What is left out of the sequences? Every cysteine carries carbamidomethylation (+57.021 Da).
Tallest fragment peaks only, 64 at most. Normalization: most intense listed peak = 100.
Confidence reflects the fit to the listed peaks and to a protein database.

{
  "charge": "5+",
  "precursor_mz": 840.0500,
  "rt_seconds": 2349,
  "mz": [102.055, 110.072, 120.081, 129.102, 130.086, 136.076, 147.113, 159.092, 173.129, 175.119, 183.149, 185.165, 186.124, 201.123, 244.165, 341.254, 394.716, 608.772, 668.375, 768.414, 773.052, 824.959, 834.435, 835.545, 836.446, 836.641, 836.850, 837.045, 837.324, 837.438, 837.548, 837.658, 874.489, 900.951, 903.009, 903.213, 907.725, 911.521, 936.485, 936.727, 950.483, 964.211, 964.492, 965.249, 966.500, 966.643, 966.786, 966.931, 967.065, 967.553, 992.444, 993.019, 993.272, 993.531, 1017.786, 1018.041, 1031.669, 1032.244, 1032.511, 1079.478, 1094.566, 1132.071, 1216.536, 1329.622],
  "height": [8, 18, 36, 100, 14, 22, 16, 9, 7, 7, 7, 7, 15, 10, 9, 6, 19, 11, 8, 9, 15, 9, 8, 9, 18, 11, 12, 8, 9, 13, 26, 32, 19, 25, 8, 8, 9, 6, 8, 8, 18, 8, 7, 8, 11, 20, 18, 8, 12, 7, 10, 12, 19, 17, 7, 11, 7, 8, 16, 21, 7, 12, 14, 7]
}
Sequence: KVLLDGVQNPRAEDLVGKSLYVSATVILHSGSDMVQAER picked at isotope +1
Est. probability: 0.90
Mods: none | Formula: C182H304N52O59S | Matched intensity: 29% | Protein match: Complement C3 (C3, P01024) | Residues: 305-343 | Protein's organism: Homo sapiens | Residues whose order the peaks leave open: K1-L3, L4-N9, P10-D14, G17-K18, S19-Y21, S23-I27, G31-E38
Peak identities: imm E = 102.055, imm H = 110.072, imm Y = 136.076, y1 = 175.119, b3 = 341.254, y11++ = 608.772, b14++ = 768.414, b15++ = 824.959, precursor-NH3^5 = 836.446, precursor-NH3^5 13C = 836.641, b16++ = 874.489, y17++ = 900.951, y18++ = 950.483, b9 = 967.553, y9 = 992.444, y10 = 1079.478, y21++ = 1132.071, y11 = 1216.536, y12 = 1329.622

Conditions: The sample was taken from Homo sapiens. Conditions of this sample: material: blood plasma; clinical group: obesity; extract: undepleted plasma digest. Protease used: trypsin. The spectra were recorded with HCD fragmentation.